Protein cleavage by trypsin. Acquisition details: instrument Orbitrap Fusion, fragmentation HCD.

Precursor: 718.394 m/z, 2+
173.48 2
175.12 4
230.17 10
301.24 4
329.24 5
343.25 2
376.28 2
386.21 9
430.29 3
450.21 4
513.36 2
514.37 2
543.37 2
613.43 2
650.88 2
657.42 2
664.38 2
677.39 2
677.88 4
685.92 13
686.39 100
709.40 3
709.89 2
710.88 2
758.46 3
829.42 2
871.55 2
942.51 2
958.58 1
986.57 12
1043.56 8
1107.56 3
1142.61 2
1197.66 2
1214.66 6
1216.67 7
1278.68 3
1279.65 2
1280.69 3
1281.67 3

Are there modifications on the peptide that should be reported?
The answer is yes: a TMT 6/10/11-plex tag on the N-terminus and oxidation on M9.

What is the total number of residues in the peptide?
Its length is 11 residues.

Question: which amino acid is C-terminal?
It is arginine (R).

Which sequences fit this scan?
1) [+229.1629]-VTLNTLDGM[+15.9949]AR (prob. 0.99)

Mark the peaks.
* 175.12 = y1
* 450.21 = y4
* 329.24 = b1
* 430.29 = b2
* 543.37 = b3
* 657.42 = b4
* 758.46 = b5
* 986.57 = b7
* 386.21 = y4-CH4SO
* 829.42 = y8-CH4SO
* 1197.66 = b10-CH4SO
* 301.24 = a1
* 958.58 = a7
* 686.39 = p-CH4SO++
* 230.17 = cleaved tag

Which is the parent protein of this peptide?
Uncharacterized protein (CHLRE_13g576300v5, A8HT86), residues 89 to 99.